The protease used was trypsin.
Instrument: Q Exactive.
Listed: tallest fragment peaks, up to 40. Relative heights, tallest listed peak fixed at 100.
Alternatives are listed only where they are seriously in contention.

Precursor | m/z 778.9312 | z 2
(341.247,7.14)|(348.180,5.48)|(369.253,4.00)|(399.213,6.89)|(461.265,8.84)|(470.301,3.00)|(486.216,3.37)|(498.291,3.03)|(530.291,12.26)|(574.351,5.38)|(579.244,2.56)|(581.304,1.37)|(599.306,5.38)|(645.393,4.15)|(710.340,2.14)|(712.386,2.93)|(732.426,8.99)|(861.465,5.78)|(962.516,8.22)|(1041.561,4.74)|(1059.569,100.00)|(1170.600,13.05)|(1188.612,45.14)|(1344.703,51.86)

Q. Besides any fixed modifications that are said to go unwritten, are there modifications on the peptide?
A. The answer is no.

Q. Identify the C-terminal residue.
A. Lysine, K.

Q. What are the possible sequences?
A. VIGVEPTESAILSGGK, secure, 99%

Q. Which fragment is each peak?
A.
b4 369.253
y5 461.265
a5 470.301
int(PTESA) 486.216
b5 498.291
y11^2 530.291
y6 574.351
int(PTESAI) 599.306
y7 645.393
y8 732.426
y9 861.465
y10 962.516
y11-H2O 1041.561
y11 1059.569
y12-H2O 1170.600
y12 1188.612
y14 1344.703